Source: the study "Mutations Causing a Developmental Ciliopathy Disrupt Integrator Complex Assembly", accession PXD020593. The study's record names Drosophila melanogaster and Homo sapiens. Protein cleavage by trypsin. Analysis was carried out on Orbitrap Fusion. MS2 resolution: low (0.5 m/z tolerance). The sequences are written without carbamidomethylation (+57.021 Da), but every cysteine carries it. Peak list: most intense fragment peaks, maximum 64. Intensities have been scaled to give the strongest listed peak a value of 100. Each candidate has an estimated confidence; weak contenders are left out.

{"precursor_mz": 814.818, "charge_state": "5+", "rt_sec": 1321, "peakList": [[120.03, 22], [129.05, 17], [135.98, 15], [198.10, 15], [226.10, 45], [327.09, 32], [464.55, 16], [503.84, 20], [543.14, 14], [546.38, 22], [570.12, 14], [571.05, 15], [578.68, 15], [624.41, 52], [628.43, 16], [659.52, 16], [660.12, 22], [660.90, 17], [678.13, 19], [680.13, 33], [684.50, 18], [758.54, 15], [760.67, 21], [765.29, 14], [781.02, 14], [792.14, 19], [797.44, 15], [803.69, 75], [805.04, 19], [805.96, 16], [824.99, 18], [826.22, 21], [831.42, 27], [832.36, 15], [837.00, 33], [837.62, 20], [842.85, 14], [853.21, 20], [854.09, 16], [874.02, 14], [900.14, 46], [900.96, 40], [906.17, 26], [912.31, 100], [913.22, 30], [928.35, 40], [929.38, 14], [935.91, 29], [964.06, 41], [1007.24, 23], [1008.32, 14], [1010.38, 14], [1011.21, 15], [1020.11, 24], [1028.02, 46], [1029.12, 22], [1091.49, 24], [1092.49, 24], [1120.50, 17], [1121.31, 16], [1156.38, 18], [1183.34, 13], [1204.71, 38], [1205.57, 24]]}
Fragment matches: {"120.03": "F immonium", "198.10": "a2", "226.10": "b2", "628.43": "y12²⁺", "803.69": "y21³⁺", "900.14": "y16²⁺", "912.31": "y24³⁺", "964.06": "y17²⁺", "1028.02": "y18²⁺", "1092.49": "y19²⁺", "1120.50": "b11-NH3", "1156.38": "y20²⁺", "1204.71": "y21²⁺"}
Candidate: QPPQHPQGPGIQAPQTPQQQQFMQHSRPLAEVLGTGR 90%
Elemental formula: C176H277N57O53S; Share of listed intensity explained: 32%; Bond coverage: 9 of 36; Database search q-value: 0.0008; From protein: Caprin homolog (Capr, Q9I7D3); Position in protein: 495-531; Observed mass: 4069.054 Da